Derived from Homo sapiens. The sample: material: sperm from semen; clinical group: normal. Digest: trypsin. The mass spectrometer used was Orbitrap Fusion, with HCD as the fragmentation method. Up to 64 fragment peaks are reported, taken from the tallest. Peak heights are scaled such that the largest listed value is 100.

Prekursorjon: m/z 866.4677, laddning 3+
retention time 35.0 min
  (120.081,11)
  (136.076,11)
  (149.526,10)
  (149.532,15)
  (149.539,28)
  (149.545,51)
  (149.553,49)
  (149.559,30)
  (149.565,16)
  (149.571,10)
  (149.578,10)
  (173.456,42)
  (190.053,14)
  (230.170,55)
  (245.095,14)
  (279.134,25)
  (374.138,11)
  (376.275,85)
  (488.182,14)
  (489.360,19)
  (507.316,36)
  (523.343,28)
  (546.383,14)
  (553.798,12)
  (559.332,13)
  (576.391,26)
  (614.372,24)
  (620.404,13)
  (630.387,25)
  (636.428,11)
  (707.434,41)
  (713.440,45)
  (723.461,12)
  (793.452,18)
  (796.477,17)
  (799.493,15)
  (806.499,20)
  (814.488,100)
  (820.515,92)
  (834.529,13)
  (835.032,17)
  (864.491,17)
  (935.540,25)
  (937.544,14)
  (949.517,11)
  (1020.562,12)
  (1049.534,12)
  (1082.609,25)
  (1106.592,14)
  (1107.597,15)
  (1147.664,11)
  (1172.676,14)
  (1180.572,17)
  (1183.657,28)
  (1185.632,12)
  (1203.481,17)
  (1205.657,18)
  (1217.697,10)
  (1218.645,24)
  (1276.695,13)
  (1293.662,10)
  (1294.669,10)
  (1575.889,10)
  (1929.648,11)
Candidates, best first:
#1 [TMT6plex]-VDGLVTPM[Oxidation]ENLTFDPFSIK[TMT6plex] - confident, 99%
Mods: a TMT 6/10/11-plex tag on the N-terminus, oxidation on M8 and a TMT 6/10/11-plex tag on K19 | Chemical formula: C113[13C]8H191N23[15N]2O35S | Monoisotopic mass: 2596.3864 Da | Precursor error: -2.0 ppm | Share of listed intensity explained: 40% | Bonds covered: 11 of 18 | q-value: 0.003 | Protein's organism: Homo sapiens
Marked peaks: 814.488 [b6], 820.515 [y5], 376.275 [y1], 230.170 [whole tag], 713.440 [b5], 1183.657 [y8], 576.391 [y3], 935.540 [y6], 1082.609 [y7], 614.372 [b4], 489.360 [y2], 796.477 [b6-H2O], 488.182 [int. PM[Oxidation]EN], 723.461 [y4], 374.138 [int. PM[Oxidation]E], 120.081 [immonium F]